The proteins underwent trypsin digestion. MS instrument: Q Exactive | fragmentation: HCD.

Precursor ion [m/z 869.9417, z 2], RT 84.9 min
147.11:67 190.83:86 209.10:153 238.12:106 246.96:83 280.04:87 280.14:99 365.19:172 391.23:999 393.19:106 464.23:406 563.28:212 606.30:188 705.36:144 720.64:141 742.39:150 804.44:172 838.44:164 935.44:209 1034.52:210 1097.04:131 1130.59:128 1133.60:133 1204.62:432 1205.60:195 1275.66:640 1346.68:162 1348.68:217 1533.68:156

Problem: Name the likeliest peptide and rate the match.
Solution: SPAHAAAVVGDTVGDPFK (confidence 0.99)

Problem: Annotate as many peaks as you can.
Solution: y1 +K at 147.11 | y3 +PF at 391.23 | y5 +GD at 563.28 | y9 at 935.44 | y10 +V at 1034.52 | y11 +V at 1133.60 | y12 +A at 1204.62 | y13 +A at 1275.66 | y14 +A at 1346.68 | y15++ +H at 742.39 | b4 at 393.19 | b5 +A at 464.23 | b7 +AA at 606.30 | b8 +V at 705.36 | b9 +V at 804.44 | b3-H2O at 238.12 | a4 at 365.19 | int(AH) at 209.10 | int(AHA) at 280.14

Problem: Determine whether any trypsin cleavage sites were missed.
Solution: Zero missed sites.

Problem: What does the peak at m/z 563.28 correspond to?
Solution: Identity of m/z 563.28: y5 - the last 5 residues (GDPFK), charge 1+.

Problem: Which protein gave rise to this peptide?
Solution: K(+)-insensitive pyrophosphate-energized proton pump (hppA, R9T563, Methanomassiliicoccus intestinalis), residues 679 to 696.